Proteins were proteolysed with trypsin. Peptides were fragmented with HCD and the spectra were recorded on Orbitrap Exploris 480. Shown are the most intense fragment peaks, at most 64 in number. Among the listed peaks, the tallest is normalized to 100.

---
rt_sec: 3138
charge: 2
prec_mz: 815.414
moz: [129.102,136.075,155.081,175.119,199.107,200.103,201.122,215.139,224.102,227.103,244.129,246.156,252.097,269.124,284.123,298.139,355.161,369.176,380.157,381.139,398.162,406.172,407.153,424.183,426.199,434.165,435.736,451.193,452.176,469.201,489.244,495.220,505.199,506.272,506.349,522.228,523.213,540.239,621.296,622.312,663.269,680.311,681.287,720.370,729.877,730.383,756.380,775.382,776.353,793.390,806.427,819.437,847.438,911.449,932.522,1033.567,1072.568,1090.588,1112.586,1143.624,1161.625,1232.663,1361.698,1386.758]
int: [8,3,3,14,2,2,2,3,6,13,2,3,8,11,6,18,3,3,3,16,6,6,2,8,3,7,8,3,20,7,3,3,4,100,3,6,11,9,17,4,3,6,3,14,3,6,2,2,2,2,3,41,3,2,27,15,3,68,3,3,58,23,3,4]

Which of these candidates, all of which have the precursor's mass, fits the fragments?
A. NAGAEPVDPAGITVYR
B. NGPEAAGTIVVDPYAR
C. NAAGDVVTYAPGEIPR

B
b and y ions with a match: 3 for A, 17 for B and 1 for C.

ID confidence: 99%
Ions assigned: 175.12 [y1], 246.16 [y2], 506.27 [y4], 621.30 [y5], 720.37 [y6], 819.44 [y7], 932.52 [y8], 1033.57 [y9], 1090.59 [y10], 1161.63 [y11], 1232.66 [y12], 1361.70 [y13], 729.88 [y14 2+], 269.12 [b3], 398.16 [b4], 469.20 [b5], 540.24 [b6], 489.24 [y4-NH3], 1072.57 [y10-H2O], 1143.62 [y11-H2O], 252.10 [b3-NH3], 380.16 [b4-H2O], 381.14 [b4-NH3], 451.19 [b5-H2O], 452.18 [b5-NH3], 522.23 [b6-H2O], 523.21 [b6-NH3], 681.29 [b8-NH3], 793.39 [b9-H2O], 155.08 [internal GP], 199.11 [internal PE-CO], 200.10 [internal AAG], 215.14 [internal TI], 227.10 [internal PE], 284.12 [internal GPE], 298.14 [internal PEA], 355.16 [internal GPEA], 369.18 [internal PEAA], 426.20 [internal PEAAG], 136.08 [immonium Y]